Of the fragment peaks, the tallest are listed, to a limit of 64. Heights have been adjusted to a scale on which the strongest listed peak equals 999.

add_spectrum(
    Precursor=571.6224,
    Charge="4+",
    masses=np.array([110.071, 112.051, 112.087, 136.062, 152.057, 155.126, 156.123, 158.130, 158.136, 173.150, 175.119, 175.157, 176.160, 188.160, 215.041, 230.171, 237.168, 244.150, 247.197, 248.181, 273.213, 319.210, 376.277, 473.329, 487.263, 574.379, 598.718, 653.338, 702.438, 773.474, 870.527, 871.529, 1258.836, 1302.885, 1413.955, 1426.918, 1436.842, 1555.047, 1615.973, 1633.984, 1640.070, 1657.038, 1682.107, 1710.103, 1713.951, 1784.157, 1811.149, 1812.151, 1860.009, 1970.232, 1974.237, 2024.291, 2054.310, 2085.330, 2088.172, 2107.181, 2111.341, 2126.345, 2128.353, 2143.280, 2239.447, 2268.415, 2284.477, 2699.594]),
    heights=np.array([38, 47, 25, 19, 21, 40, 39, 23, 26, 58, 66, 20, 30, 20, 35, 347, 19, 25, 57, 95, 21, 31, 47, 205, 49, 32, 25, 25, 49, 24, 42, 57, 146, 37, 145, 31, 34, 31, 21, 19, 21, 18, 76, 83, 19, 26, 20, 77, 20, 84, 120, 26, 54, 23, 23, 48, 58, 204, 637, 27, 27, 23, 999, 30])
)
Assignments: 376.277: y1, 473.329: y2, 237.168: y2++, 574.379: y3, 702.438: y5, 773.474: y6, 870.527: y7, 1413.955: b8, 1710.103: b12, 1811.149: b13, 1682.107: a12, 230.171: whole tag
Suggested sequence: AGAAK(+229.16)AK(+229.16)K(+229.16)PAGATPK(+229.16), very likely
Modifications: a TMT 6/10/11-plex tag on K5, a TMT 6/10/11-plex tag on K7, a TMT 6/10/11-plex tag on K8 and a TMT 6/10/11-plex tag on K15; Molecular formula: C92[13C]16H187N23[15N]4O25; Precursor mass error: -0.2 ppm; Bond coverage: 6 of 14; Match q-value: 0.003; Protein match: Histone H1.5 (H1-5, P16401); Species: Homo sapiens; Stretches of unproven order: A1-K8, G11-A12

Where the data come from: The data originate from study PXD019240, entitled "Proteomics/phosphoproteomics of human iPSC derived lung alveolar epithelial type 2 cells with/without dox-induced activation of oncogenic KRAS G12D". The material is from Homo sapiens. The sample: strain: iPSC line with NKX2-1 GFP and SFTPC tdTomato reporters; material: iPSC-derived alveolar epithelial type 2 cells; genotype: doxycycline-inducible KRAS G12D in AAVS1; extract: phosphopeptide enrichment; tmt mix: doxycycline vs vehicle. Proteins were proteolysed with trypsin. Data were collected on Q Exactive HF-X. The software merged each recognised isotope cluster into one peak at charge 1.